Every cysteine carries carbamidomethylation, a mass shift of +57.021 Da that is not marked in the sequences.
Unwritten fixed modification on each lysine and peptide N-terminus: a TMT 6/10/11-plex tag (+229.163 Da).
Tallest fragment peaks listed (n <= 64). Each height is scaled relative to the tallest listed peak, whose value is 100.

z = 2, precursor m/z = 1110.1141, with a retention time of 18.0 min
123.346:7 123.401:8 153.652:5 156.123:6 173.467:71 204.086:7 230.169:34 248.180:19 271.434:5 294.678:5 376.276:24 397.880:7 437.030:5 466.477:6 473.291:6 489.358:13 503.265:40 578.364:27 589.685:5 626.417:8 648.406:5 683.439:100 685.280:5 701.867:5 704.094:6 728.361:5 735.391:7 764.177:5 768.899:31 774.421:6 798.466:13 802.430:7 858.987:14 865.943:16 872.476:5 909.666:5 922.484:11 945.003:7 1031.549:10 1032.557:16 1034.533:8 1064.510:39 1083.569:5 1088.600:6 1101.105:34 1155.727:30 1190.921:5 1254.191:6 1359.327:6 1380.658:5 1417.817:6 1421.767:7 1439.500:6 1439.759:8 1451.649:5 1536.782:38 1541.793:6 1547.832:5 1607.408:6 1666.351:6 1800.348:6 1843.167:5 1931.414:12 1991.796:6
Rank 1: TGDIGEFDKN[Deamidated]GHLK
ID confidence: confident, 99%
Formula: C90[13C]12H162N21[15N]3O30; Mass error: -3.0 ppm; Cleavages seen: 9 of 13; Residues whose order the peaks leave open: G2-D3, I4-E6, F7-D8
Peak labels: 376.276 is y1 +K; 489.358 is y2 +L; 626.417 is y3 +H; 683.439 is y4 +G; 798.466 is y5 +N[Deamidated]; 1155.727 is y6 +K; 1417.817 is y8 +FD; 858.987 is y11^2+ +IGE; 945.003 is y13^2+ +GD; 503.265 is b3 +TGD; 1064.510 is b8; 1421.767 is b9 +K; 1536.782 is b10 +N[Deamidated]; 768.899 is b10^2+; 865.943 is b12^2+ +GH; 922.484 is b13^2+ +L; 1101.105 is parent-H2O^2+; 473.291 is internal DK; 735.391 is internal FDKN[Deamidated]; 230.169 is intact tag

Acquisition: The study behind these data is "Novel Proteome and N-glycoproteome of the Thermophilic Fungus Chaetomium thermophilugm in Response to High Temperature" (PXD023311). Organism of origin: Thermochaetoides thermophila. Sample details: strain: CGMCC 3.17990; material: mycelium; medium: CCM medium; time: 3 days growth; temperature: 30, 50 and 55 °C mixed in one TMT set; fraction: 12. The enzyme used for digestion was trypsin. Instrument = Q Exactive Plus; fragmentation = HCD.